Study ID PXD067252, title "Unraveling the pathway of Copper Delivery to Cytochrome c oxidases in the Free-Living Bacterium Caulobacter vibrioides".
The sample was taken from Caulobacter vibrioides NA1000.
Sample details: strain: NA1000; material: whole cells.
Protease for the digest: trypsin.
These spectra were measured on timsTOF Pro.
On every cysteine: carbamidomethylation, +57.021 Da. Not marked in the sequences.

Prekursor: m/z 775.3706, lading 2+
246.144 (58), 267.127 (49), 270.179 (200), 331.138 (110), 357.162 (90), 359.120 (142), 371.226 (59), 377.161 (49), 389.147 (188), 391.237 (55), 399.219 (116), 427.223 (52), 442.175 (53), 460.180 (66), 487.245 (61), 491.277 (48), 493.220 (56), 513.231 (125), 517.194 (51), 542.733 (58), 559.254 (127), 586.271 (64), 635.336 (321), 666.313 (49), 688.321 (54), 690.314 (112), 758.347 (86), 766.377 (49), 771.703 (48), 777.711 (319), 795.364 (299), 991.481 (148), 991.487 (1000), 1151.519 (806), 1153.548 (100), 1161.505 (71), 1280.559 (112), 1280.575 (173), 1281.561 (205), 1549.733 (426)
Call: GLVECPVCGSTGVSK (confident)
Modifications: only the fixed ones
Molecular formula: C63H108N18O23S2
Explained intensity: 63%
Backbone bonds with an ion: 7 of 14
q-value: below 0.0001
Taxon: Caulobacter vibrioides
Measured neutral mass: 1548.727 Da
Stretches of unproven order: G1-L2, P6-V7, G9-S10, T11-K15
Interpreted peaks: y_10 991.49, y_11 1151.52, prec 1549.73, y_7 635.34, y_8 795.36, b_3 270.18, int. VEC 389.15, b_5 559.25, b_4 399.22, y_12 1280.56, y_13++ 690.31, y_10-H2O++ 487.25, a_4 371.23, prec-H2O++ 766.38, y_5 491.28